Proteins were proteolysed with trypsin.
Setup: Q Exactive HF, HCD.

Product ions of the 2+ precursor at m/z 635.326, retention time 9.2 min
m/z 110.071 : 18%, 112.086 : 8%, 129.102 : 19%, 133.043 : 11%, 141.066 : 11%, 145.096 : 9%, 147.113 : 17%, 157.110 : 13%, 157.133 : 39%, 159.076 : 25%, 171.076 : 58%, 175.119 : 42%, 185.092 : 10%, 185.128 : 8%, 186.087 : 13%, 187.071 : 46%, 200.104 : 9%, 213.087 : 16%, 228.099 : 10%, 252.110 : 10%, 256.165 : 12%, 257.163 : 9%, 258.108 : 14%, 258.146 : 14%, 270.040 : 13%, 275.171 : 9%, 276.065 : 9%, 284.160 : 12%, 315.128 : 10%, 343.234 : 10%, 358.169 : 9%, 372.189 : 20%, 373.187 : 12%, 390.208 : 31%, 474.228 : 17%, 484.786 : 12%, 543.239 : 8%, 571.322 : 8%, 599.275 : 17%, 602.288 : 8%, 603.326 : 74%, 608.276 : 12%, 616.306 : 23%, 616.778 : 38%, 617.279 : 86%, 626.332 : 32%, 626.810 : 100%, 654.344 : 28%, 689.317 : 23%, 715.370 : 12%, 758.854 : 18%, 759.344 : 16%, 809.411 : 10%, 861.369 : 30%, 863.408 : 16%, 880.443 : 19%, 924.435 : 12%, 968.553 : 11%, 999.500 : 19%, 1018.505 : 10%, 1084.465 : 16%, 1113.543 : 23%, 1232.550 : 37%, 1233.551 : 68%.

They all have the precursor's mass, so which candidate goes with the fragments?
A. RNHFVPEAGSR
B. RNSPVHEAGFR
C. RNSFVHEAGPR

RNHFVPEAGSR, choice A.

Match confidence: near certain
Annotated peaks: 110.071 -> immonium H; 112.086 -> immonium R-17; 157.110 -> y1-18; 175.119 -> y1; 258.108 -> int EAG; 373.187 -> y4-17; 390.208 -> y4; 599.275 -> y6-17; 616.306 -> y6; 626.810 -> precursor-17(2+); 654.344 -> b5; 715.370 -> y7; 863.408 -> b7-17; 880.443 -> b7; 999.500 -> y9; 1113.543 -> y10